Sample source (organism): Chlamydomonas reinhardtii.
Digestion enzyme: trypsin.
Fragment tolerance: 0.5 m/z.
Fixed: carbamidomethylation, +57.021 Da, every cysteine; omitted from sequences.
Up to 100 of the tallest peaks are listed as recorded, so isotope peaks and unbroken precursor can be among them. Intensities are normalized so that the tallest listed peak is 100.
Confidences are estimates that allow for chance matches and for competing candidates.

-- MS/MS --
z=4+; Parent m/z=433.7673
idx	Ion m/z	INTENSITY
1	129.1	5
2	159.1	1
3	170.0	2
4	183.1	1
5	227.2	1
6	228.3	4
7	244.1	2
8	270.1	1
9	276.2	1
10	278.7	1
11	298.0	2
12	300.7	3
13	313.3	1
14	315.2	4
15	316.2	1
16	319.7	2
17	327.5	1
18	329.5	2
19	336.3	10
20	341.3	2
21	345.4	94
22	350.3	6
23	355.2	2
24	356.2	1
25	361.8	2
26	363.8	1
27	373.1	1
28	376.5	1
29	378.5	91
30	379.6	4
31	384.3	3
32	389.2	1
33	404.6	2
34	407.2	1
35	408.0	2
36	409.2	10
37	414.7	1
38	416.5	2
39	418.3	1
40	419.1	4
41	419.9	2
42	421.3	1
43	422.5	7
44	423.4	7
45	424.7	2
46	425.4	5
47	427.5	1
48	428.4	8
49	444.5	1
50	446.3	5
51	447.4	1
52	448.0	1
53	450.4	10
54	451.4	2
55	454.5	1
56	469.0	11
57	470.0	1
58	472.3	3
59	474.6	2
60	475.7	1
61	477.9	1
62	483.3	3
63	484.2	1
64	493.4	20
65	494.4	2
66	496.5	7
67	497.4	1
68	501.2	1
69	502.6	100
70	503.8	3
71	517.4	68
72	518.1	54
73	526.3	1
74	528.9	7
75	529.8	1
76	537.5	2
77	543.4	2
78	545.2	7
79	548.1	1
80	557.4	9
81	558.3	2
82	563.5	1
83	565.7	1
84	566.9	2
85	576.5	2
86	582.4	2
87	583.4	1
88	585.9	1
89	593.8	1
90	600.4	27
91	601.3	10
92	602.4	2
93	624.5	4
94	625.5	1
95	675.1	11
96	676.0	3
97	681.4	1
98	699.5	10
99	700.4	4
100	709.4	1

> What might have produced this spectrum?
VKGVTDVPGLKPRPIR (firm, 99%)

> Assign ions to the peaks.
469.0 -> y8²⁺, 517.4 -> y9²⁺, 345.4 -> y9³⁺, 378.5 -> y10³⁺, 624.5 -> y11²⁺, 675.1 -> y12²⁺, 502.6 -> y14³⁺, 228.3 -> b2, 384.3 -> b4, 600.4 -> b6, 699.5 -> b7, 450.4 -> y12³⁺ or b13³⁺, 601.3 -> b6 13C, 700.4 -> b7 13C

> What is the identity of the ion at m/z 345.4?
The signal at m/z 345.4 corresponds to y9³⁺, namely the last 9 residues (PGLKPRPIR), charge 3+.